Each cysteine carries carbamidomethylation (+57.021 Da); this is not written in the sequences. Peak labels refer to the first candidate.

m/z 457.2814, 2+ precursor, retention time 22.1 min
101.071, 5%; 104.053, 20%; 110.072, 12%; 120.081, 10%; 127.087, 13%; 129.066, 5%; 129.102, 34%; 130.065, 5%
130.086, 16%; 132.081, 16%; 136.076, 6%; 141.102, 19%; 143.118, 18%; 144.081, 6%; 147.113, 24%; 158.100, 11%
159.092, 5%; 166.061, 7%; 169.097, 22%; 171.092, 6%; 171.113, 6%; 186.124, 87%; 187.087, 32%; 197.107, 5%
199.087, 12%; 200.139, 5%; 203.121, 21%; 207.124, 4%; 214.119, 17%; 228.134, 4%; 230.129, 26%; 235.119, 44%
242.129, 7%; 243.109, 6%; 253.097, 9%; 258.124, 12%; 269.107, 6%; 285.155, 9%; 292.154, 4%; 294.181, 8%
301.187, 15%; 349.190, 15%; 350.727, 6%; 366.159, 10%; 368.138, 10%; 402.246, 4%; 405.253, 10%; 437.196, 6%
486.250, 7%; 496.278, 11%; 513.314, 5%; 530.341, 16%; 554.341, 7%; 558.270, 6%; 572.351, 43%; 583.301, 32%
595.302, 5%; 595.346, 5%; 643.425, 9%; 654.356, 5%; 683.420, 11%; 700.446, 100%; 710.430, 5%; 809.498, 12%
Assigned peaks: 147.113 is y1, 530.341 is y4, 643.425 is y5, 700.446 is y6, 350.727 is y6++, 214.119 is b2, 129.102 is y1-H2O, 130.086 is y1-NH3, 513.314 is y4-NH3, 683.420 is y6-NH3, 186.124 is a2, 285.155 is internal GLN
Top hit: NVGLNLRK (99%)
Monoisotopic mass: 912.5505 Da | Precursor error: -2.5 ppm | Bonds covered: 4 of 7 | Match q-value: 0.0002 | Species: Mus musculus | Measured neutral mass: 912.548 Da

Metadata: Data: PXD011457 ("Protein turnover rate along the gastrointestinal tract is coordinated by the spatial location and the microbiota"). Sample origin: Mus musculus. Conditions of this sample: fraction: SAX fraction pH 11. Proteins were cut into peptides with trypsin. The fragments were produced by HCD.